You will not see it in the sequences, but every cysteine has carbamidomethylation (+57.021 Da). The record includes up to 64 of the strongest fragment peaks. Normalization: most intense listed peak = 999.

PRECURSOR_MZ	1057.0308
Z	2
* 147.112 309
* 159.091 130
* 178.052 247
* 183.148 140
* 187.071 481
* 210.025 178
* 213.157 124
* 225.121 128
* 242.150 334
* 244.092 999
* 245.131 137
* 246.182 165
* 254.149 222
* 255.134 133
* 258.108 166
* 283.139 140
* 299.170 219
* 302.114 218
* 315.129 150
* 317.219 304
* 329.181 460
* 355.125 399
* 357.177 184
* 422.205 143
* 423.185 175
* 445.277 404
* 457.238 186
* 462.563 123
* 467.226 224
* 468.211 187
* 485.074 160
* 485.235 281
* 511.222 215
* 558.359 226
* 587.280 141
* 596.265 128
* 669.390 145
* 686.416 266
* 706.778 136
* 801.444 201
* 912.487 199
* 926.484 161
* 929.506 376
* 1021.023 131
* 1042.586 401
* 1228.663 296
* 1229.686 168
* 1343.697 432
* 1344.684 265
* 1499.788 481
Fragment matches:
ion	m/z
y1	147.112
immonium W	159.091
b2	187.071
internal LQ	242.150
b3	244.092
y2	246.182
internal QE	258.108
internal GLQ	299.170
internal DW	302.114
internal QEG	315.129
y3	317.219
a4	329.181
b4	357.177
y4	445.277
a5	457.238
b5-H2O	467.226
b5-NH3	468.211
b5	485.235
y5	558.359
b6-H2O	596.265
y6-NH3	669.390
y6	686.416
y7	801.444
y8-NH3	912.487
y16-H2O++	926.484
y8	929.506
y9	1042.586
y10	1228.663
y11	1343.697
y13	1499.788
Peptide matches:
1. GEGLQEGVDWLQDQIQAVK, 0.99
Elemental formula: C92H145N25O32
Matched intensity: 71%
Bond coverage: 16 of 18
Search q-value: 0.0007
Species: Mus musculus
Observed mass: 2112.047 Da
Order taken from the database: G1-E2, G7-V8

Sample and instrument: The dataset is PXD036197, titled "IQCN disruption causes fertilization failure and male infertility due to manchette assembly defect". Sample organism: Mus musculus. The study examines how loss of the IQ-motif protein IQCN causes sperm head defects and fertilization failure. Calmodulin was immunoprecipitated from testes of wild-type and Iqcn knockout mice (two per group) and co-precipitated proteins were quantified label-free by LC-MS to find calmodulin-binding proteins altered by IQCN loss. Digestion protease: trypsin. Acquisition instrument: Q Exactive HF. Peaks come from MaxQuant's processed lists, in which most multiply charged fragments are given as 1+.